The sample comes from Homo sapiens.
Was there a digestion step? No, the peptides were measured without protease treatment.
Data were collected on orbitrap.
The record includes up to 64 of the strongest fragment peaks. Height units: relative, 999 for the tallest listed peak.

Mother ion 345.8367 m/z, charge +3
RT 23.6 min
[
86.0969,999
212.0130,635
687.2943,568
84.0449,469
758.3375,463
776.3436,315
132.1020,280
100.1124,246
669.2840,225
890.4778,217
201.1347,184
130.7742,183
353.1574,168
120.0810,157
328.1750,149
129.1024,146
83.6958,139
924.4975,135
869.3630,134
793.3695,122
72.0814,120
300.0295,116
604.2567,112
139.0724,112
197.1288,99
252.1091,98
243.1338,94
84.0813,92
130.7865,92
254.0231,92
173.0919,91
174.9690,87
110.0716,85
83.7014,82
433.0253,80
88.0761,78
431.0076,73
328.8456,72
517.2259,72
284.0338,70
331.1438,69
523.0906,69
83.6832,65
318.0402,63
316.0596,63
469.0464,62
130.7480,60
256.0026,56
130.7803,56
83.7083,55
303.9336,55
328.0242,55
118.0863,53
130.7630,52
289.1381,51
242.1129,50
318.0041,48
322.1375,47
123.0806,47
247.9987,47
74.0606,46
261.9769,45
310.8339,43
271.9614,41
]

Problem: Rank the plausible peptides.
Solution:
- NHQHSTAQL	0.99

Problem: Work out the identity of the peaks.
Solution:
| m/z | ion |
|---|---|
| 132.10 | y1 |
| 252.11 | b2 |
| 517.23 | b4 |
| 604.26 | b5 |
| 353.16 | b6 2+ |
| 776.34 | b7 |
| 243.13 | y2-NH3 |
| 687.29 | b6-H2O |
| 758.34 | b7-H2O |
| 74.06 | imm(T) |
| 84.04 | imm(Q-NH3) |
| 86.10 | imm(L/I) |
| 110.07 | imm(H) |

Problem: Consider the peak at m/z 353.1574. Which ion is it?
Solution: The peak at m/z 353.1574 is assigned to b6 2+, which represents the first 6 residues (NHQHST), charge 2+.

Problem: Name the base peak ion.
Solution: The signal at m/z 86.0969 is annotated imm(L/I): the immonium ion of leucine or isoleucine.

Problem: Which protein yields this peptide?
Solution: Zinc finger and BTB domain-containing protein 1 (ZBTB1, Q9Y2K1), residues 55 to 63.